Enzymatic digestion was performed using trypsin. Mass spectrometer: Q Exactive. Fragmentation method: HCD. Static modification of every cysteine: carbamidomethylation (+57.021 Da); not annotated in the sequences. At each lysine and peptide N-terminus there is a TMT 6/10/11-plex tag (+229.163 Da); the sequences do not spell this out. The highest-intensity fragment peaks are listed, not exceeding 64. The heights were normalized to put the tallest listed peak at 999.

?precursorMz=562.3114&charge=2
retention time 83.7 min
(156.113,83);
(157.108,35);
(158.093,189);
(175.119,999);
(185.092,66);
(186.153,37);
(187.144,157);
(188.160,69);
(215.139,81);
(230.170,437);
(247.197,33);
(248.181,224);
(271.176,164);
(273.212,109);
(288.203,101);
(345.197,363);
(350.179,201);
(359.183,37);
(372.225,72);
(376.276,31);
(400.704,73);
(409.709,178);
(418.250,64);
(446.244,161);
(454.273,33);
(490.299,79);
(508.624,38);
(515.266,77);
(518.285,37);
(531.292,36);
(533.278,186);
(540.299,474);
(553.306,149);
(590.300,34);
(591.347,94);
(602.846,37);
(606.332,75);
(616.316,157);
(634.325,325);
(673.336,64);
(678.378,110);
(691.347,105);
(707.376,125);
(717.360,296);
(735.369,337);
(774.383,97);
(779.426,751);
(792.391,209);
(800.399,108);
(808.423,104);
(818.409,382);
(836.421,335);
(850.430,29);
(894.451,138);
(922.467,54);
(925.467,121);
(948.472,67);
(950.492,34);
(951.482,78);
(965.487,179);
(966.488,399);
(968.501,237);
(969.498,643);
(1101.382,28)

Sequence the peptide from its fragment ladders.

For precursor m/z 562.3114 and charge 2+: neutral mass 1122.608 Da.

y ladder from the C-terminus, baseline water + proton = 19.018:
y1 175.119: +156.101 = R
y2 288.203: +113.084 = L/I
y4 490.299: +202.096 = a gap that could be A + M, or T + T
y5 591.347: +101.048 = T
y6 678.378: +87.031 = S
y7 779.426: +101.048 = T
The last y ion falls 344.19 short of MH+, which corresponds to D with the terminal +229.16

Reading from the N-terminal end, the b series starts at a proton (1.007):
b1 345.197: +344.190 = D with the terminal +229.16
b2 446.244: +101.047 = T
b3 533.278: +87.034 = S
b4 634.325: +101.047 = T
b5 735.369: +101.044 = T
b6 836.421: +101.052 = T
Step from the final b ion to the whole peptide (MH+ - H2O): 269.18 = a gap that could be L/I + R

Peptide matched to the spectrum: DTSTTTIR, computed mass 1122.608 Da. The masses do not tell L from I, so that choice is not read from the ladders.

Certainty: very strong
Peak annotations: y1 = 175.119, y2 = 288.203, y4 = 490.299, y5 = 591.347, y6 = 678.378, y7 = 779.426, b1 = 345.197, b2 = 446.244, b3 = 533.278, b4 = 634.325, b5 = 735.369, b6 = 836.421, y1-H2O = 157.108, y1-NH3 = 158.093, y2-NH3 = 271.176, y3-NH3 = 372.225, b3-H2O = 515.266, b4-H2O = 616.316, b5-H2O = 717.360, b6-H2O = 818.409, a2 = 418.250, a4 = 606.332, a5 = 707.376, a6 = 808.423, p-H2O++ = 553.306, internal TI-CO = 187.144, internal TI = 215.139, intact tag = 230.170